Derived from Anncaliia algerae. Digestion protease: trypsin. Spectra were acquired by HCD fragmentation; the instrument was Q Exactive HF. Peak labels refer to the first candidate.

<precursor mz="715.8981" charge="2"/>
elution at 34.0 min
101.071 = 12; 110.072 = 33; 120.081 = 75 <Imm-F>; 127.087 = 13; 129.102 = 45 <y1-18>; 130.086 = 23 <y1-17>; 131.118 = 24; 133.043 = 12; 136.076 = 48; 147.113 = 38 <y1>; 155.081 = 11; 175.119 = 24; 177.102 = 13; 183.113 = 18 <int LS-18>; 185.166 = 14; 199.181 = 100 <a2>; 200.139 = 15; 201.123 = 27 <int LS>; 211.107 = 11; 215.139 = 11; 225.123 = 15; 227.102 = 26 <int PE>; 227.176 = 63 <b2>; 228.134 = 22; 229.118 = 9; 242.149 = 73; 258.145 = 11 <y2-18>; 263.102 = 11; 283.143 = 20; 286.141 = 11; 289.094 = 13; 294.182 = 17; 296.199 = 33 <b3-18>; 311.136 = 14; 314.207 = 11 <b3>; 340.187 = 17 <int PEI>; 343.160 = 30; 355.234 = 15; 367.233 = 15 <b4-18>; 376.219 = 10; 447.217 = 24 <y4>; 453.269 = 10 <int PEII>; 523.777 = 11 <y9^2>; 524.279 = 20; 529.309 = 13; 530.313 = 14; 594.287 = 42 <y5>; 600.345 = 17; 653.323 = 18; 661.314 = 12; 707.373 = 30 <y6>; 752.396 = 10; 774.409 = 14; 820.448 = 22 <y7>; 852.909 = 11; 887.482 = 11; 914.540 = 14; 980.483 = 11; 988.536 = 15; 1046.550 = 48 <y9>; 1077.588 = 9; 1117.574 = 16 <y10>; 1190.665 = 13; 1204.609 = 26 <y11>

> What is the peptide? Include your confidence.
ILSAPEIIFGNEK
Conf.: confident

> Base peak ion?
m/z 199.181: a2, the first 2 residues (IL), charge 1+, minus CO.